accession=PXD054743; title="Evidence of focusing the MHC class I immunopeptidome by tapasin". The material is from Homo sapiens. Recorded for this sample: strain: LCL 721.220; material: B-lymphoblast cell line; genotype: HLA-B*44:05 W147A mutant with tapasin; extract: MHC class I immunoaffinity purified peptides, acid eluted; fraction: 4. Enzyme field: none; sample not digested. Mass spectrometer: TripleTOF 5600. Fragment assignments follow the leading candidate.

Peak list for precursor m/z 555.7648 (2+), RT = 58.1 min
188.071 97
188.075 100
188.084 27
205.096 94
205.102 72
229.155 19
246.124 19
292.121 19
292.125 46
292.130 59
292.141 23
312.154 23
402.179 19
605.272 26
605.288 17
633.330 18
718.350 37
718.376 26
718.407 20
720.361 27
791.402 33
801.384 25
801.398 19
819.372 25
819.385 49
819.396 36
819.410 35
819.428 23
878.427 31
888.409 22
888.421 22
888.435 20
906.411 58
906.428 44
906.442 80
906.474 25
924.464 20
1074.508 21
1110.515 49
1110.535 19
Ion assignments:
y1	205.10
y2	292.13
b5	605.27
b6	718.35
a7	791.40
b7-H2O	801.38
b7	819.40
a8	878.43
b8-H2O	888.42
b8	906.43
y7-H2O	906.44
y7	924.46
precursor	1110.52
Rank 1: ADFRDLTSW
P(correct): 0.99
Other possibilities: nothing close
Formula: C50H71N13O16; Error: +0.8 ppm; Backbone bonds with an ion: 5 of 8; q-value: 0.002; Protein: Spectrin alpha chain, non-erythrocytic 1 (SPTAN1, Q13813); Protein positions: 368-376; Protein's organism: Homo sapiens; Residues whose order the peaks leave open: A1-D2, F3-D5